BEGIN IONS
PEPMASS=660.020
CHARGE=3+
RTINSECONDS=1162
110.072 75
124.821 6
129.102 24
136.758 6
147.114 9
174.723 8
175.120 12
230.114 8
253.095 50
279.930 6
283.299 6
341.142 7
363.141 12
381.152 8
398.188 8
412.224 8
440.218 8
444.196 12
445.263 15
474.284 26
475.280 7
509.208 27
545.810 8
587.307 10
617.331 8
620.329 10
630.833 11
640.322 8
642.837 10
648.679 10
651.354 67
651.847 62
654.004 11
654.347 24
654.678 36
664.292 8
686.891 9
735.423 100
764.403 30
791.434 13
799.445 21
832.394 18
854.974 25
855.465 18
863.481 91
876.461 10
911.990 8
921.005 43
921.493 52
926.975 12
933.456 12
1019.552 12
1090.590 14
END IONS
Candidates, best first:
1. HDQQPLGLAEIRPGHPGR, high, 90%
Modified residues: none
Formula: C85H136N30O25
Monoisotopic mass: 1977.0293 Da
Protein match: Trehalose synthase (ADP-glucose) (SAMN02745219_00154, A0A1M6AI09)
Peptide ends: one end was not made by the enzyme
Peak labels: 735.423 = y14^2+, 863.481 = y16^2+, 110.072 = H immonium, 253.095 = b2, 921.005 = y17^2+, 654.678 = precursor-NH3^3+ 13C, 509.208 = b4, 854.974 = y16-NH3^2+, 654.347 = precursor-NH3^3+, 799.445 = y15^2+, 445.263 = y8^2+, 363.141 = b3-H2O, 175.120 = y1, 654.004 = precursor-H2O^3+, 620.329 = y6, 686.891 = y13^2+, 381.152 = b3, 911.990 = y17-H2O^2+

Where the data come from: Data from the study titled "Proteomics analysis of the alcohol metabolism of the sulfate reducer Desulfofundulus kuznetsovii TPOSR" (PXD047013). Sampled organism(s): Desulfofundulus sp. TPOSR. Experimental condition: strain: TPOSR (DSM 110707); genome: GCF_011393055.1; material: cells; treatment: lactate (20 mM) as electron donor; time: mid-exponential phase. Proteolysis: trypsin. How were the spectra acquired? On Orbitrap Exploris 480, using HCD.